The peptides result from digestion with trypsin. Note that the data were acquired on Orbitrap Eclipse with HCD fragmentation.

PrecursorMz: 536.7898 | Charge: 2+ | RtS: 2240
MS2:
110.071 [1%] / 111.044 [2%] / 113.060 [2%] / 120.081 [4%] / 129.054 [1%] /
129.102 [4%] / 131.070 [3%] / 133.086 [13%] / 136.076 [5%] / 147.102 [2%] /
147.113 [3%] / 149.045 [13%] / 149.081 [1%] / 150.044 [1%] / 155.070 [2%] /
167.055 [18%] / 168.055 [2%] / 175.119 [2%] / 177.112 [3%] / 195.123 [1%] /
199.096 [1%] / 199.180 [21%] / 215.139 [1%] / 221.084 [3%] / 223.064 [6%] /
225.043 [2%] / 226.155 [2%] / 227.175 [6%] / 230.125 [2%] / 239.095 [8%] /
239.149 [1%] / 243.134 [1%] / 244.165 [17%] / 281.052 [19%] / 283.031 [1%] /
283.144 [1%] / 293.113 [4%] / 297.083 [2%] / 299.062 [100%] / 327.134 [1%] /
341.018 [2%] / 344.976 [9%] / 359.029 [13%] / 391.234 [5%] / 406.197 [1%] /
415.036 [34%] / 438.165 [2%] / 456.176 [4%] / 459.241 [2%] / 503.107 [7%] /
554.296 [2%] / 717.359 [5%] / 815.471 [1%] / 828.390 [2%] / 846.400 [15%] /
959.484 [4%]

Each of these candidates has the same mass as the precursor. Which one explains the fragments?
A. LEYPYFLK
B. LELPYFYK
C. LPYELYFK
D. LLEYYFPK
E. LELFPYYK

It is D, LLEYYFPK. Tally of matched b and y ions: 4 for A, 4 for B, 2 for C, 8 for D and 4 for E.

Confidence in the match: near certain, 99%
Assignments: 147.113 [y1+], 244.165 [y2+], 391.234 [y3+], 554.296 [y4+], 717.359 [y5+], 846.400 [y6+], 959.484 [y7+], 227.175 [b2+], 129.102 [y1-H2O+], 226.155 [y2-H2O+], 828.390 [y6-H2O+], 199.180 [a2+], 406.197 [internal LEY], 438.165 [internal EYY-H2O], 456.176 [internal EYY], 120.081 [immonium F], 136.076 [immonium Y]